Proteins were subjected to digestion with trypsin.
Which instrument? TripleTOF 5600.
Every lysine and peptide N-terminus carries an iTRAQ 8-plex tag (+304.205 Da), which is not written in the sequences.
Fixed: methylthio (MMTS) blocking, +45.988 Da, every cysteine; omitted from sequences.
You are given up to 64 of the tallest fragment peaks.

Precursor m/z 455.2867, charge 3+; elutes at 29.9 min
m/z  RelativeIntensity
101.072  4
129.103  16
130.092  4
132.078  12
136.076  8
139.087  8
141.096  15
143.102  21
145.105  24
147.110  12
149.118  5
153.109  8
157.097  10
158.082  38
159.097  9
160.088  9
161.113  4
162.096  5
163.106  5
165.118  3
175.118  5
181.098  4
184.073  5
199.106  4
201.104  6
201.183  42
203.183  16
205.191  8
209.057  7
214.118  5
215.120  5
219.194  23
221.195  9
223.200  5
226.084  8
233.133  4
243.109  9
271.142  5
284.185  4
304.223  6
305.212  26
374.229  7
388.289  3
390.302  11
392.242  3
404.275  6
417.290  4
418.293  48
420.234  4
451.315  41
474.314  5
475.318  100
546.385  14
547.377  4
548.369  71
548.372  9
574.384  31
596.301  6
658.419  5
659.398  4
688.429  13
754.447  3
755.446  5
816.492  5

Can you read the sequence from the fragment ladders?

The 3+ precursor at m/z 455.2867 corresponds to a neutral mass of 1362.838 Da.

Take a proton (1.007) as the start and read the b series from the N-terminus:
b1 418.293: +417.286 = L/I with the terminal +304.21
b2 475.318: +57.025 = G
b3 574.384: +99.066 = V
b4 688.429: +114.045 = N
b5 816.492: +128.063 = Q
Step from the last b ion to MH+ less water: 529.34 = a gap that may be K(+304.21) + P (this step gives no order)

These steps get as far as LGVNQ(529.34 Da), leaving the gaps open. L is written for L/I.

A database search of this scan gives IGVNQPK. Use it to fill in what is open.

- PK(+304.21): calculated 529.353, observed 529.34
Total: 1362.844 Da calculated, 1362.838 Da from the precursor.

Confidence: 99%
Peak annotations: imm. Q at 101.072; int(GVN) at 271.142; tag ion at 305.212; a1 at 390.302; b1 at 418.293; y1 at 451.315; b2 at 475.318; a3 at 546.385; y2 at 548.372; b3 at 574.384; y3-H2O at 658.419; y3-NH3 at 659.398; b4 at 688.429; b5 at 816.492